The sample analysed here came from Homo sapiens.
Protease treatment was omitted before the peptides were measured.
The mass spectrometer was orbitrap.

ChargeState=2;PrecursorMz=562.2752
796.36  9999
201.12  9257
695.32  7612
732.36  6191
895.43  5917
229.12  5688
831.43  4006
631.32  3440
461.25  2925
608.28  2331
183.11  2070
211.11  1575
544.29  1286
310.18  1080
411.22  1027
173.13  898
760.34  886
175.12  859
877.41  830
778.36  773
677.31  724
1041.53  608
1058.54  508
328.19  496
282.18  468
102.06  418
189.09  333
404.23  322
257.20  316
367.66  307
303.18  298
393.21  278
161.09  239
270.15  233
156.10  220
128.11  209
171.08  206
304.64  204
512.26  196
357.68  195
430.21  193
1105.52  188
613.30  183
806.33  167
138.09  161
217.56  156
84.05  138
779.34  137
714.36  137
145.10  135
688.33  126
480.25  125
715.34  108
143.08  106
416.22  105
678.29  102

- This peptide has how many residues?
  It has 10 residues.

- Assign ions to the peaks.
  {"175.12": "y1", "303.18": "y2", "404.23": "y3", "461.25": "y4", "608.28": "y5", "304.64": "y5^2+", "695.32": "y6", "796.36": "y7", "895.43": "y8", "229.12": "b2", "328.19": "b3", "544.29": "y5-CH4SO", "631.32": "y6-CH4SO", "677.31": "y6-H2O", "678.29": "y6-NH3", "732.36": "y7-CH4SO", "778.36": "y7-H2O", "779.34": "y7-NH3", "831.43": "y8-CH4SO", "211.11": "b2-H2O", "310.18": "b3-H2O", "411.22": "b4-H2O", "102.06": "a1", "201.12": "a2", "161.09": "TS-CO internal", "171.08": "TS-H2O internal", "189.09": "TS internal", "84.05": "immonium E-H2O"}

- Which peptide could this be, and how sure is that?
  EVVTSM[+15.9949]GTQR (confidence 0.99)

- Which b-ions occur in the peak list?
  b2 and b3.

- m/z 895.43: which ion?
  m/z 895.43 corresponds to y8, i.e. the last 8 residues (VTSMGTQR), charge 1+.

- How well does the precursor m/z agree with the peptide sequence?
  Calculation gives m/z 562.2742, hence an error of +1.7 ppm.

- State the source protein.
  Kelch-like protein 12 (KLHL12, Q53G59), residues 548 to 557.